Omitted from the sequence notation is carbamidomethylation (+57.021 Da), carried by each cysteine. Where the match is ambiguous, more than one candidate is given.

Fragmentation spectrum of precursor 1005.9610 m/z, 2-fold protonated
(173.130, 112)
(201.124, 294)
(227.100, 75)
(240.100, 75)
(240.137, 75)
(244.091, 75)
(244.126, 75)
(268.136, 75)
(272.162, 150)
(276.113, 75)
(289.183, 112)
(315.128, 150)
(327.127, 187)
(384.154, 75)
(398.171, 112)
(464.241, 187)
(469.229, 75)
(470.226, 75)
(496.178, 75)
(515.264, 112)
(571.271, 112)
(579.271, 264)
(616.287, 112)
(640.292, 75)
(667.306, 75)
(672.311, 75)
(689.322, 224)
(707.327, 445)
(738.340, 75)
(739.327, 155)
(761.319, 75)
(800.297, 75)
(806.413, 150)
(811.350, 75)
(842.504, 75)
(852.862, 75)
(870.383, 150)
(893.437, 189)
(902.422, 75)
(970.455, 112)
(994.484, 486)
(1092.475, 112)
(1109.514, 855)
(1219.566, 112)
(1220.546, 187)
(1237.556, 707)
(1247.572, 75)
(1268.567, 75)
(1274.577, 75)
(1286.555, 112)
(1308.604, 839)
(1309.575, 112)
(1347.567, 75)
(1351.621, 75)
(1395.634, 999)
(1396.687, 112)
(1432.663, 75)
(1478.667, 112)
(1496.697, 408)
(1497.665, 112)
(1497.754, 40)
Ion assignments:
y4 464.241
y5 579.271
y6 707.327
y7 806.413
y8 893.437
y9 994.484
y10 1109.514
y11 1237.556
y12 1308.604
y13 1395.634
y14 1496.697
y16++ 870.383
b2 201.124
b3 272.162
b6 616.287
b9 902.422
b14 1432.663
y6-H2O 689.322
y10-NH3 1092.475
y11-H2O 1219.566
y11-NH3 1220.546
y14-H2O 1478.667
a2 173.130
internal-QD 244.091
internal-AQD 315.128
Putative peptide: SLAQDTSAQDTSVQDTSTR
ID confidence: 99%
Close rivals: -
Elemental formula: C78H131N25O37
Calculated monoisotopic mass: 2009.9138 Da
Precursor mass error: -3.1 ppm
Share of listed intensity explained: 70%
Bond coverage: 13 of 18
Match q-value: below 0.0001
Observed mass: 2009.907 Da
Order not shown by the fragments: S1-L2, Q4-D5, T16-R19

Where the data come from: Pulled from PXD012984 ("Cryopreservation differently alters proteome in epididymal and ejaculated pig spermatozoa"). Derived from Sus scrofa domesticus. Recorded for this sample: material: spermatozoa. The enzyme used for digestion was trypsin. The experiment used TripleTOF 5600 as its mass spectrometer.